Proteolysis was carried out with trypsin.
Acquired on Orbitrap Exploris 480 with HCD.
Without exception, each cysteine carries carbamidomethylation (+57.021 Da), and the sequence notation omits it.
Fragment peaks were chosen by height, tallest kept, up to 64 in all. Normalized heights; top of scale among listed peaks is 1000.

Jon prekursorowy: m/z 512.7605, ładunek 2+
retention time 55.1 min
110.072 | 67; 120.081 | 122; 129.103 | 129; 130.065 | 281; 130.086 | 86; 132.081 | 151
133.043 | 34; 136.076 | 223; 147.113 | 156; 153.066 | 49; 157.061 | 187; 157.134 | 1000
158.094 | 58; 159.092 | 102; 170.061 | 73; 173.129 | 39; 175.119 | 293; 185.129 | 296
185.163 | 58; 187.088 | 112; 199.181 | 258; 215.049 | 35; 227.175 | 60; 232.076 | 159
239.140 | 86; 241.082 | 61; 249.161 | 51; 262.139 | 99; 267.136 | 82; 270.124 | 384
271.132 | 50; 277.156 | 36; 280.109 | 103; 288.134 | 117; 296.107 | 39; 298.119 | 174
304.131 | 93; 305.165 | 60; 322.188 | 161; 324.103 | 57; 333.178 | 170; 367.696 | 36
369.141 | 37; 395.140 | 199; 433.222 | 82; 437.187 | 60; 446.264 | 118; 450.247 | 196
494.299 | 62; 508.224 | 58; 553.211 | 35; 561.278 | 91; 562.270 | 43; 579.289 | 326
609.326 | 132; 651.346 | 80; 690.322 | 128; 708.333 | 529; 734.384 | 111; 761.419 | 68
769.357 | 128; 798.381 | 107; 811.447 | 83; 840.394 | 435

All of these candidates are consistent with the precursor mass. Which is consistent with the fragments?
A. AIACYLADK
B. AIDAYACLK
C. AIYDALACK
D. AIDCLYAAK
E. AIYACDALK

A: AIACYLADK. How many b and y ions match? 9 for A, 3 for B, 3 for C, 3 for D and 4 for E.

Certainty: 0.99
Identified fragments: 129.103 is y1-H2O, 130.086 is y1-NH3, 133.043 is imm(C(cam)), 136.076 is imm(Y), 147.113 is y1, 157.134 is a2, 185.129 is b2, 262.139 is y2, 305.165 is y5^2, 333.178 is y3, 395.140 is internal-ACY, 437.187 is internal-CYL, 446.264 is y4, 508.224 is internal-IACY, 609.326 is y5, 769.357 is y6, 840.394 is y7